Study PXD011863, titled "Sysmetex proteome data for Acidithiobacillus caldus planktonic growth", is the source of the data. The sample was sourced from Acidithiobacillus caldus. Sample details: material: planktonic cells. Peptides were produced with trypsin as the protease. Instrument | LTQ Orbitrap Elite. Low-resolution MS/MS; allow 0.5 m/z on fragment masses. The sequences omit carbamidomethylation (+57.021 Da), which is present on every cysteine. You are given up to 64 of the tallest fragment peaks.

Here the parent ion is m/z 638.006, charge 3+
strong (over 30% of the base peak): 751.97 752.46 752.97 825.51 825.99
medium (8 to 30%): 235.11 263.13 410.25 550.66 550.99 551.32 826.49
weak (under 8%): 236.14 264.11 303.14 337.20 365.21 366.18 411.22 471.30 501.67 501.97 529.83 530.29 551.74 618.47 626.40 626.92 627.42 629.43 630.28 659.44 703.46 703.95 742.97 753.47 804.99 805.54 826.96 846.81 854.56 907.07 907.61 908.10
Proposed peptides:
1. VYFPGLASHPQQVLAER: fairly confident, 90%
Modifications: none | Elemental formula: C88H134N24O24 | Theoretical neutral mass: 1911.0003 Da | Cleavages seen: 4 of 16 | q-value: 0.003 | Protein: O-succinylhomoserine sulfhydrylase (metZ, A0A1E7YMC9) | Position in protein: 289-305 | Neutral mass: 1910.996 Da | Stretches of unproven order: G5-R17
Peaks accounted for:
235.11  a_2
263.13  b_2
410.25  b_3
411.22  b_3 isotope
501.67  y_14 3+
530.29  y_9-H2O 2+
550.66  y_15 3+
659.44  b_6-H2O
703.46  y_13 2+
751.97  y_14 2+
825.51  y_15 2+
907.07  y_16 2+